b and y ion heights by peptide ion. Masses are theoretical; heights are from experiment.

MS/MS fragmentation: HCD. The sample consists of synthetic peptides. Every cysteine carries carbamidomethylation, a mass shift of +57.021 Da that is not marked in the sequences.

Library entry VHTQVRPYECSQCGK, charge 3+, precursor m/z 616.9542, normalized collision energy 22
875.393;2 "y14^2+"
851.875;2 "b14^2+"
823.364;2 "b13^2+"
806.864;100 "y13^2+"
756.340;12 "y12^2+"
692.311;5 "y11^2+"
642.777;3 "y10^2+"
555.788;1 "b9^2+"
338.182;4 "b3"
237.135;32 "b2"
204.134;1 "y2"

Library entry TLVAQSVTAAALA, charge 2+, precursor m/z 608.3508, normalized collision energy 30
1013.563;24 "b11"
942.525;34 "b10"
871.488;28 "b9"
800.451;9 "b8"
699.404;15 "b7"
600.335;14 "b6"
517.298;9 "y6"
513.303;8 "b5"
385.245;22 "b4"
274.176;13 "y3"
215.139;5 "b2"
203.139;100 "y2"

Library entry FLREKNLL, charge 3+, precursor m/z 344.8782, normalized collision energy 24
788.441;6 "b6"
674.398;8 "b5"
546.303;1 "b4"
451.266;32 "b7^2+"
443.279;100 "y7^2+"
417.261;1 "b3"
394.724;21 "b6^2+"
386.737;23 "y6^2+"
337.703;3 "b5^2+"
261.160;2 "b2"
245.186;3 "y2"
132.102;21 "y1"

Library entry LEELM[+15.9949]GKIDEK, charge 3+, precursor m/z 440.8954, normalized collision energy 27
949.502;7 "y8"
836.418;17 "y7"
817.412;2 "b7"
689.383;30 "y6"
632.361;3 "y5"
604.297;100 "y10^2+"
539.776;75 "y9^2+"
523.265;5 "b9^2+"
504.266;13 "y4"
485.261;2 "b4"
475.255;35 "y8^2+"
418.713;17 "y7^2+"
409.210;2 "b7^2+"
391.182;13 "y3"
372.177;11 "b3"
345.195;3 "y6^2+"
276.155;80 "y2"
243.134;54 "b2"
147.113;19 "y1"

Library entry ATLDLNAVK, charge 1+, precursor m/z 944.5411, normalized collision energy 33
873.504;3 "y8"
798.436;8 "b8"
772.456;12 "y7"
699.367;86 "b7"
659.372;23 "y6"
628.330;34 "b6"
544.345;62 "y5"
514.287;25 "b5"
431.261;67 "y4"
401.203;100 "b4"
317.218;35 "y3"
286.176;7 "b3"
246.181;18 "y2"
173.092;28 "b2"
147.113;16 "y1"

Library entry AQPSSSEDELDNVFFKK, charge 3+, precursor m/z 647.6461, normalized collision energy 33
1644.775;7 "y14"
1557.743;11 "y13"
1470.711;10 "y12"
1383.679;11 "y11"
1254.636;28 "y10"
1139.609;19 "y9"
1010.567;27 "y8"
897.483;36 "y7"
871.418;100 "y15^2+"
822.891;28 "y14^2+"
782.456;32 "y6"
779.375;22 "y13^2+"
735.859;10 "y12^2+"
692.343;4 "y11^2+"
668.413;12 "y5"
569.345;48 "y4"
505.787;2 "y8^2+"
422.276;28 "y3"
275.208;33 "y2"
200.103;100 "b2"
147.113;20 "y1"

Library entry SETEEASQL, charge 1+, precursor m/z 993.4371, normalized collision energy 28
862.342;29 "b8"
777.362;11 "y7"
734.284;52 "b7"
676.315;6 "y6"
647.252;100 "b6"
576.215;77 "b5"
547.272;20 "y5"
447.172;40 "b4"
418.230;17 "y4"
347.193;24 "y3"
318.130;29 "b3"
260.160;27 "y2"
217.082;23 "b2"

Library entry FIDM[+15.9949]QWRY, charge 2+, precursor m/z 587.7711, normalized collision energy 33
1027.467;11 "y7"
914.383;100 "y6"
799.356;19 "y5"
652.320;21 "y4"
524.262;19 "y3"
523.222;3 "b4"
376.187;10 "b3"
338.182;16 "y2"
261.160;13 "b2"
182.081;20 "y1"

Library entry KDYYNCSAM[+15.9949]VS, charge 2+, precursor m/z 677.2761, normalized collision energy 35
1149.434;33 "b9"
1002.399;100 "b8"
931.361;23 "b7"
844.329;13 "b6"
684.299;23 "b5"
570.256;33 "b4"
501.703;7 "b8^2+"
422.668;10 "b6^2+"
407.193;23 "b3"
352.154;20 "y3"
342.653;17 "b5^2+"
244.129;47 "b2"
205.118;73 "y2"
106.050;13 "y1"

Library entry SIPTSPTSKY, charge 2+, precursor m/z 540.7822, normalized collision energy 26
880.441;15 "y8"
783.388;3 "y7"
682.341;6 "y6"
595.309;5 "y5"
440.724;100 "y8^2+"
201.123;9 "b2"
182.081;2 "y1"

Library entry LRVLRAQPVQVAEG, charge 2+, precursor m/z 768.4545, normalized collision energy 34
1266.716;24 "y12"
1167.648;6 "y11"
1161.721;4 "b10"
1054.564;3 "y10"
1033.663;4 "b9"
837.542;11 "b7"
730.938;86 "b13^2+"
711.912;9 "y13^2+"
709.483;8 "b6"
699.367;12 "y7"
666.417;43 "b12^2+"
638.446;6 "b5"
630.899;38 "b11^2+"
581.364;100 "b10^2+"
517.335;29 "b9^2+"
503.246;6 "y5"
482.345;6 "b4"
467.801;6 "b8^2+"
419.275;14 "b7^2+"
375.187;3 "y4"
369.261;4 "b3"
276.119;12 "y3"
270.192;18 "b2"
205.082;9 "y2"